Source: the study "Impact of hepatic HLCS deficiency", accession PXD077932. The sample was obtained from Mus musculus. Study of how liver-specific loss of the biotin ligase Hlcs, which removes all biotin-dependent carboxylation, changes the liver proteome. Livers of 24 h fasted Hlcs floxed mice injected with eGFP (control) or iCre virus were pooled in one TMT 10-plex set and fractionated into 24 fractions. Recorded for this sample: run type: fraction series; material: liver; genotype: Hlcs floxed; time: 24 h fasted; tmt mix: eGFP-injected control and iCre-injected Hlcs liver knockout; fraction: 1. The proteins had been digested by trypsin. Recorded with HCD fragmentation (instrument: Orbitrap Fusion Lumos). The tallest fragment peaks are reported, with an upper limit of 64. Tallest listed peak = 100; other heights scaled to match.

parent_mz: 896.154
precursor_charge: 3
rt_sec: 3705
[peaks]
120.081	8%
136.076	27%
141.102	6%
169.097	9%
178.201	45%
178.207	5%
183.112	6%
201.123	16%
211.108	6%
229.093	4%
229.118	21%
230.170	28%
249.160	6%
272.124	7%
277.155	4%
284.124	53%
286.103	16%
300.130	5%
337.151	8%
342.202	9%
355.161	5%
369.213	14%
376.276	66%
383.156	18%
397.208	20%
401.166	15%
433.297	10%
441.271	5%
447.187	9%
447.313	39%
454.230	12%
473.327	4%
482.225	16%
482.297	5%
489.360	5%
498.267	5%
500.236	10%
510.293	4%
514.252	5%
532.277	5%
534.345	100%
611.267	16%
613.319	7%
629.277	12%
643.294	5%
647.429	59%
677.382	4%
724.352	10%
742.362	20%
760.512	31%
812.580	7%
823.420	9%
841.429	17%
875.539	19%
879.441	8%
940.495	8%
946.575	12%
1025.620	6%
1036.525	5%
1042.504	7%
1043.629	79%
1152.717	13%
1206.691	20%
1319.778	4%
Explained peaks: y1 = 376.28, y2 = 447.31, y3 = 534.35, y4 = 647.43, y5 = 760.51, y6 = 875.54, y7 = 946.58, y8 = 1043.63, y9 = 1206.69, y10 = 1319.78, b2 = 229.12, b4 = 401.17, b5 = 500.24, b6 = 629.28, b7 = 742.36, b8 = 841.43, b9 = 940.50, y8-H2O = 1025.62, b2-H2O = 211.11, b4-H2O = 383.16, b5-H2O = 482.23, b6-H2O = 611.27, b7-H2O = 724.35, b8-H2O = 823.42, b10-H2O = 1036.53, a2 = 201.12, internal PA-CO = 141.10, internal PA = 169.10, internal NN = 229.09, internal IY-CO = 249.16, internal VGD = 272.12, internal IY = 277.16, internal PAD = 284.12, internal NNA = 300.13, internal VEI = 342.20, internal PADL = 397.21, internal VEIV = 441.27, internal YPAD = 447.19, internal PADLL = 510.29, Y immonium = 136.08, tag ion = 230.17
First choice: EVGDVEIVVNNAGAIYPADLLSAK(tmt)
P(correct): 0.99
Elemental formula: C117[13C]4H197N28[15N]O39 | Matched intensity: 80% | Cleavages seen: 17 of 23 | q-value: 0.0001 | From protein: 17-beta-hydroxysteroid dehydrogenase 13 (Hsd17b13, Q8VCR2) | Species: Mus musculus